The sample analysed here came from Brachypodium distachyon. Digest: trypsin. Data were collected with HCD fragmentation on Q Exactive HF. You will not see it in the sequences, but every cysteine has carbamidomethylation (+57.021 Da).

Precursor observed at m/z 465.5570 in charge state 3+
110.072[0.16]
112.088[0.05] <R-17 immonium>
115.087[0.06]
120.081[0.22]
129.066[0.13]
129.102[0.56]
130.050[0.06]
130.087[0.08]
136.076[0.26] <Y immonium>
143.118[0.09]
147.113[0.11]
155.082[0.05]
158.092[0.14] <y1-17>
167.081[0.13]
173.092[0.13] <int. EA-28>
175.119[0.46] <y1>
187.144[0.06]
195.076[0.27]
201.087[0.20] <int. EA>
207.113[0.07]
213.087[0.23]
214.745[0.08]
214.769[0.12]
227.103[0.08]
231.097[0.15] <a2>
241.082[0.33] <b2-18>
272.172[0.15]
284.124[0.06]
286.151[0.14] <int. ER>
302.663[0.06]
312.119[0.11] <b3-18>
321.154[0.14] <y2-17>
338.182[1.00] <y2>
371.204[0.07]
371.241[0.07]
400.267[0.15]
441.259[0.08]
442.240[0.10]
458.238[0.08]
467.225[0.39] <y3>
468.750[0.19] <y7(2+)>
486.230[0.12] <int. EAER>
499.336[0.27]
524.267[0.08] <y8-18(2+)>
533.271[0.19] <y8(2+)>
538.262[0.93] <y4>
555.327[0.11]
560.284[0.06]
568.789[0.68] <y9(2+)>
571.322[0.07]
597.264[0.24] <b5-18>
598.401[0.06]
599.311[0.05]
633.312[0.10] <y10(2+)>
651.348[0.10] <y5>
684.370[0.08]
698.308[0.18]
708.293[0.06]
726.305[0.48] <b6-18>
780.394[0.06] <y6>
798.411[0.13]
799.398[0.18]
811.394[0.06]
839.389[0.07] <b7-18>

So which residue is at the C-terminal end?
Arginine, R.

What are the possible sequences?
EEAEREIAEYR
Confidence: 0.99

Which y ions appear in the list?
y1, y2, y3, y4, y5, y6, y7, y8, y9 and y10.

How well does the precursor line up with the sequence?
m/z (calc) = 465.5564; error = +1.3 ppm.

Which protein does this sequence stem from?
V-type proton ATPase subunit G (LOC100844839, I1J1E9), residues 40 to 50; it is shared, with other genes numbering 1.

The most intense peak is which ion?
m/z 338.182 is due to y2, that is, the last 2 residues (YR), charge 1+.